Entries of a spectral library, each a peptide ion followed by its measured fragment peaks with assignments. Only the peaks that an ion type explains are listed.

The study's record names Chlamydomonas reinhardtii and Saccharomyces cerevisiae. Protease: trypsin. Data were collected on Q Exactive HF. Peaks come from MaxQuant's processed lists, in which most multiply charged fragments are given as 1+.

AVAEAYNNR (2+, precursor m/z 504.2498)
72.08	36	Imm-V
84.04	8	Imm-E-H2O
87.06	10	Imm-N
102.06	15	Imm-E
112.09	9	Imm-R-NH3
136.08	30	Imm-Y
143.12	100	a2
157.11	4	y1-H2O
158.09	4	y1-NH3
171.11	63	b2
173.09	20	internal AE-CO
175.12	22	y1
201.09	19	internal AE
242.15	12	b3
272.13	8	internal AEA
289.16	4	y2
371.20	3	b4
403.20	11	y3
566.27	22	y4
637.31	59	y5
766.35	25	y6
837.39	57	y7
How sure: 99%

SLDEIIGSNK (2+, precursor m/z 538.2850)
84.08	3	Imm-K-NH3
86.10	18	Imm-L/I
87.06	2	Imm-N
129.10	12	y1-H2O
130.09	1	y1-NH3
147.11	4	y1
171.11	2	internal IG
173.13	100	a2
199.18	1	internal II-CO
201.12	23	b2
217.08	3	internal DE-CO
227.18	1	internal II
229.12	3	internal LD
244.13	2	y2-NH3
245.08	14	internal DE
261.16	7	y2
298.14	1	b3-H2O
316.15	11	b3
348.19	6	y3
358.16	11	internal LDE
372.19	1	internal IGSN
387.20	2	y4-H2O
388.18	1	y4-NH3
405.21	29	y4
417.20	1	a4
427.18	3	b4-H2O
445.19	8	b4
500.28	1	y5-H2O
518.29	27	y5
631.38	12	y6
742.41	1	y7-H2O
760.42	7	y7
857.43	1	y8-H2O
875.44	33	y8
How sure: 99%

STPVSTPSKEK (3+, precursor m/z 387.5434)
84.05	25	Imm-E-H2O
84.08	49	Imm-K-NH3
102.06	35	Imm-E
129.10	100	y1-H2O
130.09	27	y1-NH3
147.11	32	y1
161.09	48	a2
189.09	37	b2
324.85	9	y9³⁺
385.21	8	b4
486.78	12	y9²⁺
588.34	41	y5
776.42	51	y7
875.48	8	y8
How sure: 98%